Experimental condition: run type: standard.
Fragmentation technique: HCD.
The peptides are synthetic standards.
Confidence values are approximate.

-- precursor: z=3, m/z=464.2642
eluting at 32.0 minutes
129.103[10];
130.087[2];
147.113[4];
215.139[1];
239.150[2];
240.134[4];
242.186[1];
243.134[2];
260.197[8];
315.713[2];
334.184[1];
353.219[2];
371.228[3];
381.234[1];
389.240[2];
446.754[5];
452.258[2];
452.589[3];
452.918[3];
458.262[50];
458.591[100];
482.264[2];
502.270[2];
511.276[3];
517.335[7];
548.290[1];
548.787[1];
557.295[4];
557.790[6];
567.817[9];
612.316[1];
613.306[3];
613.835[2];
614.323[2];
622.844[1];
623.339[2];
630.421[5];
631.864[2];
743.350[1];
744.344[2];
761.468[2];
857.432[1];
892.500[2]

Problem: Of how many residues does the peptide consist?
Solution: It has 11 residues.

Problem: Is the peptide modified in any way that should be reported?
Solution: None.

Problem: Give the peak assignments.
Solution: 147.113 is y1, 260.197 is y2, 389.240 is y3, 517.335 is y4, 630.421 is y5, 315.713 is y5++, 381.234 is y6++, 892.500 is y7, 446.754 is y7++, 511.276 is y8++, 567.817 is y9++, 631.864 is y10++, 622.844 is b10++, 129.103 is y1-H2O, 130.087 is y1-NH3, 242.186 is y2-H2O, 371.228 is y3-H2O, 502.270 is y8-H2O++, 239.150 is b2-H2O, 240.134 is b2-NH3, 353.219 is b3-NH3, 482.264 is b4-NH3, 612.316 is b5-H2O, 613.306 is b5-NH3, 744.344 is b6-NH3, 857.432 is b7-NH3, 557.295 is b9-H2O++, 557.790 is b9-NH3++, 613.835 is b10-H2O++, 614.323 is b10-NH3++, 458.262 is precursor-H2O+++, 458.591 is precursor-NH3+++, 215.139 is internal-LE-CO, 243.134 is internal-LE

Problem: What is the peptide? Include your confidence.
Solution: QKLEMMIKELK, 99%